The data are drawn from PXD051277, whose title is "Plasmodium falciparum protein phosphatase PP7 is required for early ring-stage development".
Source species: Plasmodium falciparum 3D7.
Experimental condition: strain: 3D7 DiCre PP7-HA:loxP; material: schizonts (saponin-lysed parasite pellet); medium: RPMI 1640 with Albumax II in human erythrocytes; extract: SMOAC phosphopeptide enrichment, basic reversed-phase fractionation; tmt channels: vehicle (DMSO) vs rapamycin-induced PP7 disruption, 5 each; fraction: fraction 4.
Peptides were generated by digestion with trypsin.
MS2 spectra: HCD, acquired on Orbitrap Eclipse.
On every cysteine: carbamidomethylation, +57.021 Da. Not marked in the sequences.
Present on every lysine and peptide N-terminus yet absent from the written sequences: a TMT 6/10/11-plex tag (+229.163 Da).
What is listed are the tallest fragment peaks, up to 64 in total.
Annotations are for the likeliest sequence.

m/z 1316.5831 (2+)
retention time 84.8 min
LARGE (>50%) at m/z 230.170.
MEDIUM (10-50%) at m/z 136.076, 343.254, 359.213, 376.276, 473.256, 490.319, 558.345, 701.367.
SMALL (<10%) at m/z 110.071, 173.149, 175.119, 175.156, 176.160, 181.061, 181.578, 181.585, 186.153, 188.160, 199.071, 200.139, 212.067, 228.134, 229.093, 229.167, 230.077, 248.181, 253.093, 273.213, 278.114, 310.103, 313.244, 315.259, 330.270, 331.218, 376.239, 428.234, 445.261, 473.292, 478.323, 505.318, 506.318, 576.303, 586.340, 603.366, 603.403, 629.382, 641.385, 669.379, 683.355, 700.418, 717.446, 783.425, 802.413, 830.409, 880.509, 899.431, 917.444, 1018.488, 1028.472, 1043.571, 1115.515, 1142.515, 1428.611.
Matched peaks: 376.276 y1 +K; 490.319 y2 +N; 603.403 y3 +I; 717.446 y4 +N; 880.509 y5 +Y; 1043.571 y6 +Y; 359.213 b1 +E; 473.256 b2 +N; 586.340 b3 +L; 701.367 b4 +D; 830.409 b5 +E; 917.444 b6 +S; 473.292 y2-NH3; 700.418 y4-NH3; 683.355 b4-H2O; 899.431 b6-H2O; 1028.472 b7-H2O; 1142.515 b8-H2O; 331.218 a1; 445.261 a2; 558.345 a3; 802.413 a5; 200.139 int NL-CO; 228.134 int NL; 278.114 int YN; 136.076 imm(Y); 230.170 intact tag
Call: ENLDESENM[Oxidation]S[Phospho]DYYNINK (tentative, 60%) / ENLDES[Phospho]ENM[Oxidation]SDYYNINK (speculative, 35%)
Positional isomers that this scan does not fully resolve.
From protein: Cleavage and polyadenylation specificity factor subunit 2 (PF3D7_0819000, Q8IB25); Organism: Plasmodium falciparum